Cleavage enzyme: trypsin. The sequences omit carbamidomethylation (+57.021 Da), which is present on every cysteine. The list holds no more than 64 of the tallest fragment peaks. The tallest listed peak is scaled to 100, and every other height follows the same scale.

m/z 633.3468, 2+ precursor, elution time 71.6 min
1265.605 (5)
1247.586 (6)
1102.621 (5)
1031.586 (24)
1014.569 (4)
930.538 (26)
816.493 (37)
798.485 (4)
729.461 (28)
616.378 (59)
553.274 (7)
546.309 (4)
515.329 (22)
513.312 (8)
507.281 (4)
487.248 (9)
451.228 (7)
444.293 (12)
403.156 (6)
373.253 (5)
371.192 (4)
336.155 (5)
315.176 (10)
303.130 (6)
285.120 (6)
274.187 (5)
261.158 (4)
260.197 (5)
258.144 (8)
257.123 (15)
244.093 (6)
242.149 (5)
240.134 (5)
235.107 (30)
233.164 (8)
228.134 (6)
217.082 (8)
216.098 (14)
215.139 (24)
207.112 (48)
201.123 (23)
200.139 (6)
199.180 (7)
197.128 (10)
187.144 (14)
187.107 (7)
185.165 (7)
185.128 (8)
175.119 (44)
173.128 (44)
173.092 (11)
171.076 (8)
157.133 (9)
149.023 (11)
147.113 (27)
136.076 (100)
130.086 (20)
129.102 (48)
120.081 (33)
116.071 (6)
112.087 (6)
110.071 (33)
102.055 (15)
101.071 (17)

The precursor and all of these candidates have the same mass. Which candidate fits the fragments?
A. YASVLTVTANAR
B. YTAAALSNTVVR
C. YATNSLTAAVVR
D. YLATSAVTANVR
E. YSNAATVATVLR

Best fit: C
b and y ions that find a matching peak: 4 for A, 6 for B, 13 for C, 3 for D and 2 for E.

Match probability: 99%
Matched peaks: 175.119 (y1), 274.187 (y2), 373.253 (y3), 444.293 (y4), 515.329 (y5), 616.378 (y6), 729.461 (y7), 816.493 (y8), 930.538 (y9), 1031.586 (y10), 1102.621 (y11), 235.107 (b2), 336.155 (b3), 798.485 (y8-H2O), 207.112 (a2), 173.092 (internal AT), 173.128 (internal SL-CO), 187.144 (internal LT-CO), 197.128 (internal LT-H2O), 201.123 (internal SL), 215.139 (internal LT), 216.098 (internal TN), 242.149 (internal AAV), 285.120 (internal TNS-H2O), 303.130 (internal TNS), 112.087 (immonium R-NH3), 136.076 (immonium Y)